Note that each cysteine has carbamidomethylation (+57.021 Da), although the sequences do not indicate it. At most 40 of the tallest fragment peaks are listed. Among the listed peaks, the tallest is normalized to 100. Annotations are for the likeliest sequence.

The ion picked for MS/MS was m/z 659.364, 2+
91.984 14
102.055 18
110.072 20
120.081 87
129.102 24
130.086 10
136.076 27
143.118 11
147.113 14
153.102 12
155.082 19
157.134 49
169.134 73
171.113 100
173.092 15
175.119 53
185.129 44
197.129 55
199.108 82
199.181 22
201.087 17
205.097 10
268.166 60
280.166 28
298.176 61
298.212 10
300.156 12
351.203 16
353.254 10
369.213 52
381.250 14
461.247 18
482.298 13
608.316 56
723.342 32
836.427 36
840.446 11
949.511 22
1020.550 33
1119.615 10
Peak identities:
* 120.081 = imm F
* 157.134 = int AL-CO
* 169.134 = int PV-CO
* 171.113 = a2
* 175.119 = y1
* 185.129 = int AL
* 197.129 = int PV
* 199.108 = b2
* 205.097 = int FG
* 268.166 = int PVA
* 280.166 = b3-H2O
* 298.176 = b3
* 298.212 = int ALL
* 351.203 = b4-H2O
* 369.213 = b4
* 381.250 = int PVAL
* 461.247 = y5
* 482.298 = b5
* 608.316 = y6
* 723.342 = y7
* 836.427 = y8
* 949.511 = y9
* 1020.550 = y10
* 1119.615 = y11
Candidate peptides:
* TPVALLDFGASAR: 99%
Mods: none; Molecular formula: C59H96N16O18; Theoretical neutral mass: 1316.7089 Da; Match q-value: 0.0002

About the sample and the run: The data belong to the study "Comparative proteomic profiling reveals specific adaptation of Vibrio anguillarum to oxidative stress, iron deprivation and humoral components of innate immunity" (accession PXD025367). The sample was obtained from Vibrio anguillarum. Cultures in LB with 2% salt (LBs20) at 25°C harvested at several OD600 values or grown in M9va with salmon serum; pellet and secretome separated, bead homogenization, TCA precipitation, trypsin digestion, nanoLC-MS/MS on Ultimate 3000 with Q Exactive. The digest was prepared with trypsin. Spectra were acquired by HCD fragmentation; the instrument was Q Exactive.